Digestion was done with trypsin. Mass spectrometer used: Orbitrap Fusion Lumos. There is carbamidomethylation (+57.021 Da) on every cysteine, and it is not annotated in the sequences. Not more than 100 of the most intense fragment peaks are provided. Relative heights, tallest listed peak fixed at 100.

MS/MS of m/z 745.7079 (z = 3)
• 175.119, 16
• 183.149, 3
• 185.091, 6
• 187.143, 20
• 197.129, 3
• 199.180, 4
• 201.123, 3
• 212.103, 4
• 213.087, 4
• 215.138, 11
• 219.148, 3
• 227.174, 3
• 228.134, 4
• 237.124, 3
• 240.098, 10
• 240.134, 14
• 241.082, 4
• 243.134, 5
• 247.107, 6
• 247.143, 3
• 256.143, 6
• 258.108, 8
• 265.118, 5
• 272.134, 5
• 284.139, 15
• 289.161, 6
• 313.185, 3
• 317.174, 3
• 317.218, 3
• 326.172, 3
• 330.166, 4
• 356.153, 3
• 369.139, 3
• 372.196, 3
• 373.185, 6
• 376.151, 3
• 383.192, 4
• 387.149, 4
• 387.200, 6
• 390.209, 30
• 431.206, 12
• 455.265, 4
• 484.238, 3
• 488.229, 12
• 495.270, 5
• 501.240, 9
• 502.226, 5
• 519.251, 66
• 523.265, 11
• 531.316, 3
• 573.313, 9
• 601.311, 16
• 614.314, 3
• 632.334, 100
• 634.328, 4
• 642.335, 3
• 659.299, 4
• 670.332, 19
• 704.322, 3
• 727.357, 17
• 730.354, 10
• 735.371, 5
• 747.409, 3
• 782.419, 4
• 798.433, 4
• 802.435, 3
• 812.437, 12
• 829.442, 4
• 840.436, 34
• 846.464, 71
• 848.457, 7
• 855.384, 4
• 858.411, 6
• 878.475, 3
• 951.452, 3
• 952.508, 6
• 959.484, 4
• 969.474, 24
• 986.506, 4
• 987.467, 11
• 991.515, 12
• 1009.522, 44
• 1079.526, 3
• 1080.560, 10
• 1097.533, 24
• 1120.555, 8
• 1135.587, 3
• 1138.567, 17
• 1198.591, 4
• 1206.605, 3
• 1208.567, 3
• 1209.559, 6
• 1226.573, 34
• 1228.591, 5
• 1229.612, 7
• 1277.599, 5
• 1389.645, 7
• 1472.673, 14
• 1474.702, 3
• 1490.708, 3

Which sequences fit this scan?
[-17.0265]-QKPWFGIEQEYTLLETNR
Confidence: 99%
Runners-up: nothing close

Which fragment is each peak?
175.119 -> y1; 289.161 -> y2; 390.209 -> y3; 519.251 -> y4; 632.334 -> y5; 846.464 -> y7; 1009.522 -> y8; 1138.567 -> y9; 240.134 -> b2; 523.265 -> b4; 670.332 -> b5; 727.357 -> b6; 840.436 -> b7; 969.474 -> b8; 1097.533 -> b9; 1226.573 -> b10; 1389.645 -> b11; 1490.708 -> b12; 272.134 -> y2-NH3; 372.196 -> y3-H2O; 373.185 -> y3-NH3; 501.240 -> y4-H2O; 502.226 -> y4-NH3; 829.442 -> y7-NH3; 991.515 -> y8-H2O; 1120.555 -> y9-H2O; 1079.526 -> b9-H2O; 1208.567 -> b10-H2O; 1209.559 -> b10-NH3; 1472.673 -> b12-H2O; 495.270 -> a4; 642.335 -> a5; 812.437 -> a7; 1198.591 -> a10; 187.143 -> int TL-CO; 197.129 -> int TL-H2O; 199.180 -> int LL-CO; 215.138 -> int TL; 227.174 -> int LL; 237.124 -> int YT-CO; 240.098 -> int EQ-H2O; 243.134 -> int IE; 247.107 -> int YT-H2O; 256.143 -> int PW-CO; 258.108 -> int EQ; 265.118 -> int YT; 284.139 -> int PW; 369.139 -> int EQE-H2O; 387.149 -> int EQE; 431.206 -> int PWF; 488.229 -> int PWFG; 601.311 -> int PWFGI; 730.354 -> int PWFGIE

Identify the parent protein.
Glutamine synthetase (g.12758, A0A1B6FKB6, Cuerna arida), residues 158 to 175.

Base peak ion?
The identity of the m/z 632.334 peak is y5: the last 5 residues (LETNR), charge 1+.